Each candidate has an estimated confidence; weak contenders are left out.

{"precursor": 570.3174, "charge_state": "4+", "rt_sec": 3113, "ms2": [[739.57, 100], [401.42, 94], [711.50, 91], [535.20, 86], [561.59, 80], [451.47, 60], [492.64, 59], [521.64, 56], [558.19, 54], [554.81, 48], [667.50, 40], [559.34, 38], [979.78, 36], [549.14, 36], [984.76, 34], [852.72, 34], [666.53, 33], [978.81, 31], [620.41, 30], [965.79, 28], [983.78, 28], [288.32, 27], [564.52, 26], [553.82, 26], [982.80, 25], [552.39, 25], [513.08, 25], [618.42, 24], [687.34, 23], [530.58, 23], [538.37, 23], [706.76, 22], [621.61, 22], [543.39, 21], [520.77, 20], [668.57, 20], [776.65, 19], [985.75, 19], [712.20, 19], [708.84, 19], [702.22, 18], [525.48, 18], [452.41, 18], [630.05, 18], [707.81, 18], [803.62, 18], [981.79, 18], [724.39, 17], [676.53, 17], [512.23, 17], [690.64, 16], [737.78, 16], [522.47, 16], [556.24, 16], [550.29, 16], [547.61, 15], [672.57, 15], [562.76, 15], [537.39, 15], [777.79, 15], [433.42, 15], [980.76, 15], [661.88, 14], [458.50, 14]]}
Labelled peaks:
288.32 → y2 +LR
690.64 → y5 +ESW
803.62 → y6 +L
687.34 → y8++ +HK[TMTpro]
737.78 → y9++ +T
535.20 → y10+++ +E
433.42 → b1 +[TMTpro]-Q
676.53 → b3 +QD
672.57 → y5-H2O
561.59 → y4 or b2
ID: [TMTpro]-QQDETHK[TMTpro]LESWLR 0.99
Chemical formula: C88[13C]14H162N24[15N]4O30
Calculated monoisotopic mass: 2277.2363 Da
Precursor error: +1.8 ppm
Bonds covered: 7 of 12
Protein match: Testis-expressed protein 10 (TEX10, Q9NXF1)
Taxon: Homo sapiens
Residues the ladder does not order: Q2-D3, H6-K7, E9-W11, L12-R13

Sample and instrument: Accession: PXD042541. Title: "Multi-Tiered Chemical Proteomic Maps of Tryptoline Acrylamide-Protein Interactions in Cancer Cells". Organism: Homo sapiens. The sample: strain: Ramos; material: cells. Digestion of the proteins employed trypsin. Fragmentation was done with CID. Fragment m/z values are accurate only to about 0.5.